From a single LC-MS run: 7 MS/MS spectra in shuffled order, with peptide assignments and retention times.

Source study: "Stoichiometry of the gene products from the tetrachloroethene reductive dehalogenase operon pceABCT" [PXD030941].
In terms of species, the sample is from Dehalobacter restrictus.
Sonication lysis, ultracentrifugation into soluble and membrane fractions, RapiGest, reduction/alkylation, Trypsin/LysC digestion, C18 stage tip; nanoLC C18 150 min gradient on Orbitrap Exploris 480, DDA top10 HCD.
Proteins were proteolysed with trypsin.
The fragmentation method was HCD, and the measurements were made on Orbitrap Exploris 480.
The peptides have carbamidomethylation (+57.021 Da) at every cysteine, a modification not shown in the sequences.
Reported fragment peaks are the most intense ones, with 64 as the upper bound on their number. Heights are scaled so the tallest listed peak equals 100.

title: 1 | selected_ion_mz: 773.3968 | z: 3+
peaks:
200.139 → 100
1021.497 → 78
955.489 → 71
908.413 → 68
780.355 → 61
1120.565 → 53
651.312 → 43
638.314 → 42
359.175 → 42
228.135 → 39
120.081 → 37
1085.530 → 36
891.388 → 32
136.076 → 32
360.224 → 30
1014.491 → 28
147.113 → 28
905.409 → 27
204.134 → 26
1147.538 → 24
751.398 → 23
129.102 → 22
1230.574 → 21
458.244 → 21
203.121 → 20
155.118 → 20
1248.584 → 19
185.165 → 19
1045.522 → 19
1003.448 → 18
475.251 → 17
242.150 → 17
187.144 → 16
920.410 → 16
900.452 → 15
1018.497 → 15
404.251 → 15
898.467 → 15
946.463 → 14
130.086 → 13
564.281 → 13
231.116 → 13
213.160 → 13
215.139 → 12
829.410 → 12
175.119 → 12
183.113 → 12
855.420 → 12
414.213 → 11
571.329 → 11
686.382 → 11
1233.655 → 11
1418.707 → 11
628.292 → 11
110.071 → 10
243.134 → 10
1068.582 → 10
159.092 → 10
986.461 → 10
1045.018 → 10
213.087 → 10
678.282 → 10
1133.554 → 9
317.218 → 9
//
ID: VMQVIEEAGGAIVLQESCSGIK, 0.99
Matched peaks: [(129.102, "y1-H2O"), (130.086, "y1-NH3"), (147.113, "y1"), (185.165, "internal-VI-CO"), (200.139, "internal-QV-CO"), (203.121, "a2"), (213.160, "internal-VI"), (215.139, "internal-IE-CO"), (228.135, "internal-QV"), (231.116, "b2"), (242.150, "internal-LQ"), (243.134, "internal-IE"), (317.218, "y3"), (359.175, "b3"), (404.251, "y4"), (458.244, "b4"), (564.281, "y5"), (571.329, "b5"), (651.312, "y6"), (780.355, "y7"), (829.410, "b7"), (891.388, "y8-NH3"), (900.452, "b8"), (908.413, "y8"), (1014.491, "b10"), (1021.497, "y9"), (1085.530, "b11"), (1120.565, "y10"), (1233.655, "y11")]
Retention time: 68.7 min

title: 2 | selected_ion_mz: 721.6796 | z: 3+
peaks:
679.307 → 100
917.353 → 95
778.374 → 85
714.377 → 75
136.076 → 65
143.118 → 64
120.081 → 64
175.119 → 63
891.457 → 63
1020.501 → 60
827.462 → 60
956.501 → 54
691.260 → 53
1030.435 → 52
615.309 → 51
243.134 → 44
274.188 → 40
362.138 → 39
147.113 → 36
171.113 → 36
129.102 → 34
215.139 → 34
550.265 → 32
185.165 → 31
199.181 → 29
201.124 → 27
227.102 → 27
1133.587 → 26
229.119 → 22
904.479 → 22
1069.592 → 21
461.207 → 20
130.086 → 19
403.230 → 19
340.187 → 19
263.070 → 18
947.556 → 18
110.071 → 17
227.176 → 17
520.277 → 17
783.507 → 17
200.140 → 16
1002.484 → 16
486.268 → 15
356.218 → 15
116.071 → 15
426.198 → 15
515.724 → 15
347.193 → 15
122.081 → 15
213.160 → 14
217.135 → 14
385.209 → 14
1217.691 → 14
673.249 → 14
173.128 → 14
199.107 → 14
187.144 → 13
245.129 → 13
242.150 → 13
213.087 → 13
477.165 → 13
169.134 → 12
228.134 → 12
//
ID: VDM(ox)VDDPELLELVEM(ox)EVR, 0.99
Matched peaks: [(175.119, "y1"), (274.188, "y2"), (340.187, "internal-PEL"), (356.218, "internal-ELL"), (362.138, "b3"), (403.230, "y3"), (461.207, "b4"), (477.165, "internal-DM(ox)VD"), (486.268, "y4-CH4SO"), (550.265, "y4"), (615.309, "y5-CH4SO"), (673.249, "b6-H2O"), (679.307, "y5"), (691.260, "b6"), (714.377, "y6-CH4SO"), (778.374, "y6"), (827.462, "y7-CH4SO"), (891.457, "y7"), (917.353, "b8"), (956.501, "y8-CH4SO"), (1002.484, "y8-H2O"), (1020.501, "y8"), (1030.435, "b9"), (1069.592, "y9-CH4SO"), (1133.587, "y9")]
Retention time: 74.9 min

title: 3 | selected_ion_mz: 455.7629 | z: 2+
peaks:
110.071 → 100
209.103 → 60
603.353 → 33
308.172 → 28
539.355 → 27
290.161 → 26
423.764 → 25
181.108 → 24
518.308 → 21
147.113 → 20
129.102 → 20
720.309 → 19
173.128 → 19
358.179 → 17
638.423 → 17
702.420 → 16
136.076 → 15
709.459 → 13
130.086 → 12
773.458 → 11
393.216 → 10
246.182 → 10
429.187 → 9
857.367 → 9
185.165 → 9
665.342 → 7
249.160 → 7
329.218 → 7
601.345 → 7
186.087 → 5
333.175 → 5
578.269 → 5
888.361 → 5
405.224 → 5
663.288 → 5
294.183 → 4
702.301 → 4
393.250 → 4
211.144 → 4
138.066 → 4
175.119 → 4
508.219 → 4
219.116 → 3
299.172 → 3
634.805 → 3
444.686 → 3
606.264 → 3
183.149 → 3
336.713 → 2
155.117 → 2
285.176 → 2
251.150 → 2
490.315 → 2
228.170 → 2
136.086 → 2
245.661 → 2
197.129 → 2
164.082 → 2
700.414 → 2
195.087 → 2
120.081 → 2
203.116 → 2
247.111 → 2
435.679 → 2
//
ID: HAVPIM(ox)VK, 0.99
Matched peaks: [(110.071, "immonium H"), (129.102, "y1-H2O"), (130.086, "y1-NH3"), (147.113, "y1"), (181.108, "a2"), (183.149, "internal-PI-CO"), (197.129, "internal-VP"), (203.116, "b4 2+"), (209.103, "b2"), (211.144, "internal-PI"), (219.116, "internal-M(ox)V-CO"), (228.170, "y2-H2O"), (246.182, "y2"), (247.111, "internal-M(ox)V"), (290.161, "b3-H2O"), (308.172, "b3"), (329.218, "y3-CH4SO"), (333.175, "b6 2+"), (358.179, "internal-PIM(ox)"), (393.216, "y3"), (405.224, "b4"), (423.764, "precursor-CH4SO 2+"), (490.315, "a5"), (518.308, "b5"), (539.355, "y5-CH4SO"), (601.345, "b6-CH4SO"), (603.353, "y5"), (638.423, "y6-CH4SO"), (665.342, "b6"), (700.414, "b7-CH4SO"), (702.420, "y6"), (709.459, "y7-CH4SO"), (773.458, "y7")]
Retention time: 40.5 min

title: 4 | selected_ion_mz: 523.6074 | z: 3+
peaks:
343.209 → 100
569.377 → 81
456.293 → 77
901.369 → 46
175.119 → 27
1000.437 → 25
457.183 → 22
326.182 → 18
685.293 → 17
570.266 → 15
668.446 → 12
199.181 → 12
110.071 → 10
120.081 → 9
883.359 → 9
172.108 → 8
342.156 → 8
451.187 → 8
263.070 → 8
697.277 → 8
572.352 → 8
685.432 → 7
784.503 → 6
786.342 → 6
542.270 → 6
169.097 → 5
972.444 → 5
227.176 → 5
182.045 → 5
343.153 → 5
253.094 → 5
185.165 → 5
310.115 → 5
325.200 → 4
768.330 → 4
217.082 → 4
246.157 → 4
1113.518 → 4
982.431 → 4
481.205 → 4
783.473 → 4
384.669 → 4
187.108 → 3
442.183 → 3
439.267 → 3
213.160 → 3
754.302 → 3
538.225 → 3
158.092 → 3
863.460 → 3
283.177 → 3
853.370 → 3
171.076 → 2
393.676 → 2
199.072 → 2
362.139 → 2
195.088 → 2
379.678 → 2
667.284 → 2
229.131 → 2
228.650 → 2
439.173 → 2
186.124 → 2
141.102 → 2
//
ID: FGHDIDTDVIIPAR, 0.99
Matched peaks: [(110.071, "immonium H"), (120.081, "immonium F"), (141.102, "internal-PA-CO"), (158.092, "y1-NH3"), (169.097, "internal-PA"), (172.108, "y3 2+"), (175.119, "y1"), (185.165, "internal-VI-CO"), (195.088, "internal-GH"), (199.072, "internal-DT-H2O"), (199.181, "internal-II-CO"), (213.160, "internal-VI"), (217.082, "internal-DT"), (227.176, "internal-II"), (228.650, "y4 2+"), (229.131, "y2-NH3"), (246.157, "y2"), (253.094, "internal-HD"), (310.115, "internal-GHD"), (325.200, "y3-H2O"), (326.182, "y3-NH3"), (342.156, "b3"), (343.153, "b6 2+"), (343.209, "y3"), (384.669, "b7-H2O 2+"), (393.676, "b7 2+"), (439.173, "b4-H2O"), (439.267, "y4-NH3"), (442.183, "b8-H2O 2+"), (451.187, "b8 2+"), (456.293, "y4"), (457.183, "b4"), (481.205, "internal-HDID"), (542.270, "a5"), (569.377, "y5"), (570.266, "b5"), (667.284, "b6-H2O"), (668.446, "y6"), (685.293, "b6"), (768.330, "b7-H2O"), (783.473, "y7"), (786.342, "b7"), (883.359, "b8-H2O"), (901.369, "b8"), (972.444, "a9"), (982.431, "b9-H2O"), (1000.437, "b9"), (1113.518, "b10")]
Further peaks fit a co-eluting peptide: DM(ox)VIGQVLR/2 at m/z 523.79, with b2 263.070, b3 362.139, y5 572.352, y6 685.432, y7 784.503
Retention time: 57.6 min

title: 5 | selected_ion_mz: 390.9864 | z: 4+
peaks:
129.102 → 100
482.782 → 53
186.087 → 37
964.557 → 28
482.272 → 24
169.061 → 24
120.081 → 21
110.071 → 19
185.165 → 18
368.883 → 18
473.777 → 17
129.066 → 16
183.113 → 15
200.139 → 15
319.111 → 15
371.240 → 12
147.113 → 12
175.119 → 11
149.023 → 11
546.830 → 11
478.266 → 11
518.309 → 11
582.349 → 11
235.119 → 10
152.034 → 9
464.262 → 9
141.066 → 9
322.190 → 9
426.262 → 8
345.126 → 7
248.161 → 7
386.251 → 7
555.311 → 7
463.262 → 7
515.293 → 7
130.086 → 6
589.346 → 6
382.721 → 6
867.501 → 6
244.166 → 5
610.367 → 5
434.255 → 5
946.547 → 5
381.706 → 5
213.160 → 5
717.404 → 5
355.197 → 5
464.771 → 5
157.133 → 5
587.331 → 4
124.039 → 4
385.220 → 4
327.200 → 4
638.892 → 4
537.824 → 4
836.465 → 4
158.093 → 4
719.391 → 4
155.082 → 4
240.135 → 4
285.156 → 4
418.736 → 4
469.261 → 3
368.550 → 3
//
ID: GQVLAKPGSIKPHTK, 0.99
Matched peaks: [(110.071, "immonium H"), (129.102, "y1-H2O"), (130.086, "y1-NH3"), (147.113, "y1"), (155.082, "internal-PG"), (158.093, "a2"), (169.061, "b2-NH3"), (185.165, "internal-VL-CO"), (186.087, "b2"), (200.139, "internal-AK"), (213.160, "internal-VL"), (235.119, "internal-PH"), (248.161, "y2"), (285.156, "b3"), (322.190, "y9 3+"), (355.197, "internal-PGSI"), (385.220, "y3"), (426.262, "y12 3+"), (434.255, "y8 2+"), (464.262, "y4-H2O"), (473.777, "y9-H2O 2+"), (482.272, "y4"), (482.782, "y9 2+"), (537.824, "y10-H2O 2+"), (546.830, "y10 2+"), (582.349, "y11 2+"), (610.367, "y5"), (638.892, "y12 2+"), (867.501, "y8"), (946.547, "y9-H2O"), (964.557, "y9")]
Retention time: 36.3 min

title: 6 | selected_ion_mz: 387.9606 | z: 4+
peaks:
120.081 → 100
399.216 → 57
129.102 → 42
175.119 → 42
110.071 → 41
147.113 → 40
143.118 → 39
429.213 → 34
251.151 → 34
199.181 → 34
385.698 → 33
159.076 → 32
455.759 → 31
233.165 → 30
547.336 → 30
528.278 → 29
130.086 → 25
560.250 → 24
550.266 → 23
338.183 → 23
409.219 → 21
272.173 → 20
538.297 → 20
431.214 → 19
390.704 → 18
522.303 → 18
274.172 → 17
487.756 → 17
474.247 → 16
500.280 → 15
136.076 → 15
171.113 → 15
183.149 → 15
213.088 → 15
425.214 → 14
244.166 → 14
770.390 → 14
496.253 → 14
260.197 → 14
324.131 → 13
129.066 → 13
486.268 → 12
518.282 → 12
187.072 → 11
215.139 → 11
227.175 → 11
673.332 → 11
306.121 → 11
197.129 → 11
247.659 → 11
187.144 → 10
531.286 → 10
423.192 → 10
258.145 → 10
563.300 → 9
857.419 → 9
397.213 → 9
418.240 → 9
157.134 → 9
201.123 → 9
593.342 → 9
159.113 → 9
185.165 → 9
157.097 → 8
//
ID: IHTGIAVSPIHM(ox)EK, 0.99
Matched peaks: [(110.071, "immonium H"), (129.102, "y1-H2O"), (130.086, "y1-NH3"), (147.113, "y1"), (251.151, "b2"), (258.145, "y2-H2O"), (385.698, "y6 2+"), (397.213, "y7-CH4SO 2+"), (409.219, "b4"), (423.192, "y3"), (429.213, "y7 2+"), (496.253, "y4-CH4SO"), (522.303, "b5"), (560.250, "y4"), (593.342, "b6"), (673.332, "y5"), (770.390, "y6"), (857.419, "y7")]
Retention time: 46.1 min

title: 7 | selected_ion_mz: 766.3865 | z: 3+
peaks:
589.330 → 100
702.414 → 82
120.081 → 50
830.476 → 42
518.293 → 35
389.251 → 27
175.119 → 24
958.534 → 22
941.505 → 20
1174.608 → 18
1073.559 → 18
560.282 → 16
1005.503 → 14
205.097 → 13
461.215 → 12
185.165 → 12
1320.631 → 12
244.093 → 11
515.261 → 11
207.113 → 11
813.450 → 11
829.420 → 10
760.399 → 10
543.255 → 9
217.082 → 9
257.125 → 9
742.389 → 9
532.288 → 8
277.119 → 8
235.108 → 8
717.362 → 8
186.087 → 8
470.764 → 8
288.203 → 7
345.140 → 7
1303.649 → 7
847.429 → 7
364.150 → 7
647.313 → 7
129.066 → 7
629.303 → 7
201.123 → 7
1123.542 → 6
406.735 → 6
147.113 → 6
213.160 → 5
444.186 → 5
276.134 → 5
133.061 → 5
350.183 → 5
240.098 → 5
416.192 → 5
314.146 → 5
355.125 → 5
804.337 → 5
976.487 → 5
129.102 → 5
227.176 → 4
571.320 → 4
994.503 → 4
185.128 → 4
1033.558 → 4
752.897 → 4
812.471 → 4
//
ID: FGAGQVSLSFETDQQLAETIR, 0.99
Matched peaks: [(120.081, "immonium F"), (129.066, "internal-GA"), (175.119, "y1"), (185.128, "internal-LA"), (186.087, "internal-GQ"), (201.123, "internal-SL"), (205.097, "b2"), (207.113, "internal-SF-CO"), (217.082, "internal-TD"), (235.108, "internal-SF"), (244.093, "internal-DQ"), (257.125, "internal-QQ"), (276.134, "b3"), (277.119, "internal-FE"), (288.203, "y2"), (314.146, "internal-GAGQ"), (345.140, "internal-TDQ"), (364.150, "internal-SFE"), (389.251, "y3"), (406.735, "y7-H2O 2+"), (444.186, "b5-NH3"), (461.215, "b5"), (470.764, "y8-H2O 2+"), (518.293, "y4"), (532.288, "a6"), (543.255, "b6-NH3"), (560.282, "b6"), (571.320, "y5-H2O"), (589.330, "y5"), (629.303, "b7-H2O"), (647.313, "b7"), (702.414, "y6"), (717.362, "y20 3+"), (742.389, "b8-H2O"), (760.399, "b8"), (813.450, "y7-NH3"), (829.420, "b9-H2O"), (830.476, "y7"), (847.429, "b9"), (941.505, "y8-NH3"), (958.534, "y8"), (976.487, "b10-H2O"), (994.503, "b10"), (1073.559, "y9"), (1123.542, "b11"), (1174.608, "y10"), (1303.649, "y11")]
Retention time: 68.4 min